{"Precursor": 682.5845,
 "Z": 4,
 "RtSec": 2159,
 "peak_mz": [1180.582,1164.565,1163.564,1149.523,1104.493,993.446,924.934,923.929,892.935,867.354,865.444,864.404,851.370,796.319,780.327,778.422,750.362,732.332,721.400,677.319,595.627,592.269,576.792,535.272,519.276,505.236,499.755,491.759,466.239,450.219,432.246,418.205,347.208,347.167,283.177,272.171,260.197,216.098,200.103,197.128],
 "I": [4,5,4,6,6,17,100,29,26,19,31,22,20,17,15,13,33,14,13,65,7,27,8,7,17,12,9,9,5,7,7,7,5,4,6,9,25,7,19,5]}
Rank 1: AALSHQLGSPSNKDSLQENGSSSGDLK 90%
Modifications: none | Chemical formula: C111H183N35O45 | Monoisotopic mass: 2726.3107 Da | Mass error: -0.7 ppm | Intensity explained: 30% | Bonds covered: 10 of 26 | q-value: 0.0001 | Source protein: Sal-like protein 4 (Sall4, Q8BX22) | Species: Mus musculus | Neutral mass: 2726.309 Da | Order not shown by the fragments: A1-L7, P10-N12, K13-Q17, G20-S22, G24-D25, L26-K27
Assignments:
260.197 y2
432.246 y4
519.276 y5
750.362 y8
864.404 y9
993.446 y10
721.400 b7
778.422 b8
865.444 b9
1163.564 b12
1104.493 y11-17
466.239 int(LSHQ)
1164.565 b12 isotope

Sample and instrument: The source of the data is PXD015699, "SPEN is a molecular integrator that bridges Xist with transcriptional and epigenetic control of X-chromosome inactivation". The sample was obtained from Mus musculus. Sample details: material: nuclear extract; extract: GFP-trap immunoprecipitate. The proteins underwent trypsin digestion. Spectra were acquired by HCD fragmentation; the instrument was Q Exactive HF-X.